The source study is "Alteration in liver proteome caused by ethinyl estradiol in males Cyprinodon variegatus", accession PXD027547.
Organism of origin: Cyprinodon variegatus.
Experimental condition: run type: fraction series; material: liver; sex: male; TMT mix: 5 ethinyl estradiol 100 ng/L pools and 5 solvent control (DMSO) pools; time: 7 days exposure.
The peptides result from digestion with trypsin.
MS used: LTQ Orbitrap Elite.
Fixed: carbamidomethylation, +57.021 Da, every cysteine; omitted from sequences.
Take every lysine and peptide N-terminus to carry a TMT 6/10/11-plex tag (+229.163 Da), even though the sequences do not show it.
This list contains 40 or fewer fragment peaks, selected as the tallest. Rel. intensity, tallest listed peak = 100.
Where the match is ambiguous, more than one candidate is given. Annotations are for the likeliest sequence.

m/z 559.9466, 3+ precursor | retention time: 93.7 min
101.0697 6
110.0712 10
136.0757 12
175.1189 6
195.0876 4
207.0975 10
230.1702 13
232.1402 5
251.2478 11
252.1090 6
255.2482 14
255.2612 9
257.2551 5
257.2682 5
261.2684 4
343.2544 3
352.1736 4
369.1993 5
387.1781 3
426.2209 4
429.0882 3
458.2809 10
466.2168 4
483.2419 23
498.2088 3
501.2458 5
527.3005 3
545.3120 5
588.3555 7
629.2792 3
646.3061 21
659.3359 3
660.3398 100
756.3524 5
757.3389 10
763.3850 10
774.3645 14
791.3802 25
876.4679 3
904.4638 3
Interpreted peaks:
175.1189	y(1) +R
232.1402	y(2) +G
369.1993	y(3) +H
426.2209	y(4) +G
483.2419	y(5) +G
646.3061	y(6) +Y
774.3645	y(7) +Q
343.2544	b(1) +L
458.2809	b(2) +D
545.3120	b(3) +S
660.3398	b(4) +D
791.3802	b(5) +M
904.4638	b(6) +L
352.1736	y(3)-NH3
466.2168	y(5)-NH3
629.2792	y(6)-NH3
757.3389	y(7)-NH3
527.3005	b(3)-H2O
763.3850	a(5)
876.4679	a(6)
195.0876	internal-GH
252.1090	internal-GGH
101.0697	Imm-Q
110.0712	Imm-H
136.0757	Imm-Y
230.1702	whole tag
Possible identities:
  LDSDMLQYGGHGR, 99%
Mods: only the fixed ones
Chemical formula: C68[13C]4H113N20[15N]O23S
Theoretical neutral mass: 1676.8143 Da
Share of listed intensity explained: 78%
Bonds covered: 12 of 12
Order not fixed by the main ion series: none